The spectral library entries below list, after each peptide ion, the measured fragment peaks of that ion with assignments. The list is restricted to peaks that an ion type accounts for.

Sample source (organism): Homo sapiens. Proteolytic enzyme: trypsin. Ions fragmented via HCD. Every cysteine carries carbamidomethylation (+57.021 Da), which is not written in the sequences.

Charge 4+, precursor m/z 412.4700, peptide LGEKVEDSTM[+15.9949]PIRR
-----
175.119   22 (y1)
406.740   51 (y7-CH4SO^2)
414.235   10 (internal GEKV)
438.740   36 (y7^2)
449.909   26 (y11^3)
464.253   35 (y8-CH4SO^2)
496.252   26 (y8^2)
511.929   63 (y13^3)
524.332   7 (y4-NH3)
528.773   55 (y9-CH4SO^2)
551.766   8 (y9-H2O^2)
560.774   83 (y9^2)
578.309   100 (y10-CH4SO^2)
610.309   68 (y10^2)
642.355   28 (y11-CH4SO^2)
674.359   20 (y11^2)
-----
Conf.: very strong, 99%

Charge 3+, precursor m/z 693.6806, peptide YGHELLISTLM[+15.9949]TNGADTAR
-----
110.072   37 (Imm-H)
136.076   70 (Imm-Y)
175.120   64 (y1)
197.130   57 (internal TL-H2O)
215.140   19 (internal TL)
246.156   16 (y2)
347.206   73 (y3)
462.233   32 (y4)
487.191   14 (b4)
533.269   16 (y5)
590.293   75 (y6)
600.279   29 (b5)
687.308   26 (y7-NH3)
704.336   65 (y7)
713.367   91 (b6)
788.353   45 (y8-NH3)
805.383   100 (y8)
826.453   54 (b7)
888.421   45 (y9-CH4SO)
952.421   28 (y9)
996.526   18 (b9-H2O)
-----
Conf.: very strong, 99%

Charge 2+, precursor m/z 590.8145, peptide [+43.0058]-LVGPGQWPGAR
-----
129.102   100 (a1)
155.081   36 (internal GP)
157.097   70 (b1)
159.091   19 (Imm-W)
175.119   68 (y1)
256.165   19 (b2)
283.140   15 (internal PGQ)
400.230   81 (y4)
434.724   55 (y8^2)
463.235   35 (y9^2)
586.311   57 (y5)
697.337   17 (y6-NH3)
714.363   15 (y6)
771.382   40 (y7)
868.441   66 (y8)
925.457   73 (y9)
1024.535   17 (y10)
-----
Conf.: very strong, 99%